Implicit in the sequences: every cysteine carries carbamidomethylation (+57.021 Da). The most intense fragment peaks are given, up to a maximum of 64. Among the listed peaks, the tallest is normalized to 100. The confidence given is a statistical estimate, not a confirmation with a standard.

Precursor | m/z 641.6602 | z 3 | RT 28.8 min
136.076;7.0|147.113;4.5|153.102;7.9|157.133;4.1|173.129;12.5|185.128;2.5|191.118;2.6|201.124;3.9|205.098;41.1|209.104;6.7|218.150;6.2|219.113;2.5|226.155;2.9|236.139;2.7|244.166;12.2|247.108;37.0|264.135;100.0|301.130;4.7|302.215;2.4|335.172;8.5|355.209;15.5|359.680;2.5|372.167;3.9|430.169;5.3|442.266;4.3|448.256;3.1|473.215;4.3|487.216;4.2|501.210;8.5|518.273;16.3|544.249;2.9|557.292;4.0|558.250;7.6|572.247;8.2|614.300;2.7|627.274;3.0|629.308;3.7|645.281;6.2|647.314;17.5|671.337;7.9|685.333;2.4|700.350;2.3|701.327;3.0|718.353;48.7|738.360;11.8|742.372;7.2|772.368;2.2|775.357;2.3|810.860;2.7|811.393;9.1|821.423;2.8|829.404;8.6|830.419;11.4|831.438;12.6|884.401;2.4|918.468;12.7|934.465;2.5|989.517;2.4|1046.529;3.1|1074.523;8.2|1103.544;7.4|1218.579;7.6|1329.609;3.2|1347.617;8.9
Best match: unassigned
Observed mass: 1921.959 Da

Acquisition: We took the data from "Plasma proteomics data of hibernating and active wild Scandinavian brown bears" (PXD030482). Source species: Ursus arctos arctos. The sample: material: blood plasma (EDTA); extract: 50K MWCO filter permeate. The protein sample was treated with trypsin for digestion. Data were collected with HCD fragmentation on Q Exactive HF.